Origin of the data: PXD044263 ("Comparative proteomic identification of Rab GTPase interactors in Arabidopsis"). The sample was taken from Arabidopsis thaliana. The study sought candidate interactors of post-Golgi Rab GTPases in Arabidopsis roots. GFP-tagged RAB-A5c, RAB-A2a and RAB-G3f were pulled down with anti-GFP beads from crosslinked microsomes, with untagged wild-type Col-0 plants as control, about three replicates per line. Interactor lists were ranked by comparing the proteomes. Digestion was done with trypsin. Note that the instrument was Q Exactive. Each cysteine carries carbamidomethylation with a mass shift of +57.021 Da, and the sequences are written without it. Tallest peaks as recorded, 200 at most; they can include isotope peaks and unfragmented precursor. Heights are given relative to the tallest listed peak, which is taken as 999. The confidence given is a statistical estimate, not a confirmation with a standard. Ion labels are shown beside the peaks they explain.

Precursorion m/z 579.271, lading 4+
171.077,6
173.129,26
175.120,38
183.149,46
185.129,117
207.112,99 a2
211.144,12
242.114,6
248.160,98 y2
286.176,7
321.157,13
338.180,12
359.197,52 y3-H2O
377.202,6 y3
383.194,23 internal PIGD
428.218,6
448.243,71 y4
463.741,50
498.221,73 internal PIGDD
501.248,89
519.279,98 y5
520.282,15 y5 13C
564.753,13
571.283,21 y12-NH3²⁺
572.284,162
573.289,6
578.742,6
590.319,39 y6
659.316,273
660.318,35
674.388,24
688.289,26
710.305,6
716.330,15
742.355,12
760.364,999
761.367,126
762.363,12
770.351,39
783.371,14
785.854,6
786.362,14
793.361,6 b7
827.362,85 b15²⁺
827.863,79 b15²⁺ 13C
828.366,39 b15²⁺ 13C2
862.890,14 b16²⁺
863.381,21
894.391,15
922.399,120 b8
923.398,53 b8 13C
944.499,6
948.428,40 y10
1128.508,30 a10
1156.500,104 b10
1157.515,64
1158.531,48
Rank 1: AYEADRSEPHPIGDDAAAAETK
Estimated confidence: very likely
Next best: none found
Theoretical neutral mass: 2313.0509 Da
Cleavages seen: 10 of 21
Source protein: Glucose-6-phosphate/phosphate translocator 1, chloroplastic (GPT1, Q9M5A9)
Residues: 67-88
Protein's organism: Arabidopsis thaliana
Termini: one end was not made by the enzyme
Stretches of unproven order: A1-S7, P9-H10, P11-I12, G13-D15, T21-K22